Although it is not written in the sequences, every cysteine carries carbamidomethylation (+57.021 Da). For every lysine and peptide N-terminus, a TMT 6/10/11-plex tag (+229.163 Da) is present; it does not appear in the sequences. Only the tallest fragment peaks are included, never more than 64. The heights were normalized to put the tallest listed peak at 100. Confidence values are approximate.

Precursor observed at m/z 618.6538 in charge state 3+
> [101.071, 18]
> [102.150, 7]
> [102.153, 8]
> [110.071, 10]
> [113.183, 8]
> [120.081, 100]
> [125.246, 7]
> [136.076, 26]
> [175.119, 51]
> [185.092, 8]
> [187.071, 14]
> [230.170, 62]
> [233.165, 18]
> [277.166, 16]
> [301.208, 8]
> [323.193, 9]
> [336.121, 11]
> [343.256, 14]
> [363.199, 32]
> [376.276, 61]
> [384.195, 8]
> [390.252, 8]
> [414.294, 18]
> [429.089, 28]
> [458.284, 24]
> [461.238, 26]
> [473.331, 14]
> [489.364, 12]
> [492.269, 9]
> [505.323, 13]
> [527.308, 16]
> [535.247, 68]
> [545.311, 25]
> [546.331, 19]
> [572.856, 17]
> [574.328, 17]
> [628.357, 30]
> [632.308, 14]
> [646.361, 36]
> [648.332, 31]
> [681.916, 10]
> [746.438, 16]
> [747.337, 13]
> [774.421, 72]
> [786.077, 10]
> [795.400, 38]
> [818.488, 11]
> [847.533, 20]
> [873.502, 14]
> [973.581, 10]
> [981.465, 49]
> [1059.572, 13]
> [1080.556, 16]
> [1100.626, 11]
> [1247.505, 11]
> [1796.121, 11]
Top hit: LDSTQVGEFLGDSTR (very high, 99%)
Molecular formula: C76[13C]4H129N20[15N]O29
Monoisotopic mass: 1852.9370 Da
Mass error: +1.4 ppm
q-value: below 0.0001
Order taken from the database: G7-E8, G11-D12, S13-T14
Assignments: 101.071 imm Q, 120.081 imm F, 175.119 y1, 187.071 int(GE), 230.170 whole tag, 343.256 b1, 363.199 y3, 458.284 b2, 527.308 b3-H2O, 535.247 y5, 545.311 b3, 628.357 b4-H2O, 646.361 b4, 648.332 y6, 774.421 b5, 795.400 y7, 981.465 y9

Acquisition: Source organism: Rattus norvegicus. Conditions of this sample: strain: INS-1E; material: cell lysate; medium: Krebs-Ringer bicarbonate HEPES buffer; multiplexed conditions: high glucose 16.7 mM and low glucose 2.5 mM at 5, 30 and 60 min. Protease for the digest: trypsin. MS/MS acquired on LTQ Orbitrap Elite.